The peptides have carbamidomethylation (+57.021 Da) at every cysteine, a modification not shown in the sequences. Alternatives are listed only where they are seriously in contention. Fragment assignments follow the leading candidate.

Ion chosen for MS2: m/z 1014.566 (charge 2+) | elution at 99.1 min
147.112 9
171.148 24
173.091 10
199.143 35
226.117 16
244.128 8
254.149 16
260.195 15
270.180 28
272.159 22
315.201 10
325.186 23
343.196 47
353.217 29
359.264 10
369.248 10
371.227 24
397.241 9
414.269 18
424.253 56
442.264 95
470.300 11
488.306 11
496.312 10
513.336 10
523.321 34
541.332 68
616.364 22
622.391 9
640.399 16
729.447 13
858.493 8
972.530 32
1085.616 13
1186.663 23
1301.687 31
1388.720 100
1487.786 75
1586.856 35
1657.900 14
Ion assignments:
147.11 y(1)
171.15 a(2)
173.09 int. AT
199.14 b(2)
226.12 int. ATA-H2O
244.13 int. ATA
254.15 int. VAT-H2O
260.20 y(2)
270.18 b(3)
272.16 int. VAT
343.20 int. VATA
353.22 b(4)-H2O
359.26 y(3)
371.23 b(4)
414.27 a(5)
424.25 b(5)-H2O
442.26 b(5)
470.30 y(4)-H2O
488.31 y(4)
513.34 a(6)
523.32 b(6)-H2O
541.33 b(6)
616.36 y(5)
622.39 b(7)-H2O
640.40 b(7)
729.45 y(6)
858.49 y(7)
972.53 y(8)
1085.62 y(9)
1186.66 y(10)
1301.69 y(11)
1388.72 y(12)
1487.79 y(13)
1586.86 y(14)
1657.90 y(15)
Plausible peptides:
1) VVATAVVSDTINEIQEVLK (confidence 0.99)
Matched intensity: 94%
Backbone bonds with an ion: 17 of 18
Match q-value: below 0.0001
Order not fixed by the main ion series: none

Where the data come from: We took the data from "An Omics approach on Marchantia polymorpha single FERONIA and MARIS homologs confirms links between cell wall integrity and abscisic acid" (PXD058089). The sample is from Marchantia polymorpha. Recorded for this sample: run type: fraction series; material: thallus with rhizoids; pooled conditions: Tak-1, Tak-2, Mpfer-1, Mpmri-1; extract: strong cation exchange fractionation; fraction: SCX fraction 8. Enzyme used for proteolysis: trypsin. Measured on Q Exactive Plus (HCD).